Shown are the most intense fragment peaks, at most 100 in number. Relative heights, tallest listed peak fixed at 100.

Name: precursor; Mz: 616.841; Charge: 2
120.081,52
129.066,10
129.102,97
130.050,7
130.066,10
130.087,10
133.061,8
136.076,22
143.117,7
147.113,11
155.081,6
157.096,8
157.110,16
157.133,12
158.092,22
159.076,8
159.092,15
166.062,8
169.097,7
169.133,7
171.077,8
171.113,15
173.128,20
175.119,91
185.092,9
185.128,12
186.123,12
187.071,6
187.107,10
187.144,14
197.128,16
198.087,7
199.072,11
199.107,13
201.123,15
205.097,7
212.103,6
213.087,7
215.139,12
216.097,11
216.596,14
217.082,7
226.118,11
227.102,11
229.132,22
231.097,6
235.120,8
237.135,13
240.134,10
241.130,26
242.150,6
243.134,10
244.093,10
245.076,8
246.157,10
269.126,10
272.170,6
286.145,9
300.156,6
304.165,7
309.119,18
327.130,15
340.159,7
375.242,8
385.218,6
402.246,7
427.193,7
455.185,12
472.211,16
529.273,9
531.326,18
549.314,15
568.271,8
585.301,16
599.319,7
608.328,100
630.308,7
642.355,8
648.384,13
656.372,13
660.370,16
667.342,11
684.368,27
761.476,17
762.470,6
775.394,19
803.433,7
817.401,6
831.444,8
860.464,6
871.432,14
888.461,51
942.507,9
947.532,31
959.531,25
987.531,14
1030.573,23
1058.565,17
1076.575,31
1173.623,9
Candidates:
1) REGELVFGVAR [0.99]
PTMs: none; Molecular formula: C54H89N17O16; Calculated monoisotopic mass: 1231.6673 Da; Bond coverage: 9 of 10; Peptide ends: one end was not made by the enzyme
Ion assignments: Imm-F at 120.081; int. GV-28 at 129.102; int. VA-28 at 143.117; int. GV at 157.096; y1-18 at 157.110; y1-17 at 158.092; int. EG-28 at 159.076; int. VA at 171.113; y1 at 175.119; int. EG at 187.071; int. FG at 205.097; int. EL-28 at 215.139; y2-17 at 229.132; int. EL at 243.134; y2 at 246.157; b2-17 at 269.126; int. GEL at 300.156; int. VFG at 304.165; y4-17 at 385.218; y4 at 402.246; b4-17 at 455.185; b4 at 472.211; y5 at 549.314; b5-17 at 568.271; b5 at 585.301; prec-17(2+) at 608.328; y6 at 648.384; a6 at 656.372; b6-17 at 667.342; b6 at 684.368; y7 at 761.476; b7 at 831.444; a8 at 860.464; b8-17 at 871.432; b8 at 888.461; y9 at 947.532; a9 at 959.531; b9 at 987.531; a10 at 1030.573; b10 at 1058.565; y10 at 1076.575

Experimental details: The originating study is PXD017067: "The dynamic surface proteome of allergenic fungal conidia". Sample conditions: organism: Alternaria alternata; material: resting conidia. Digestion of the proteins employed trypsin. Measurements were performed with Q Exactive as the instrument.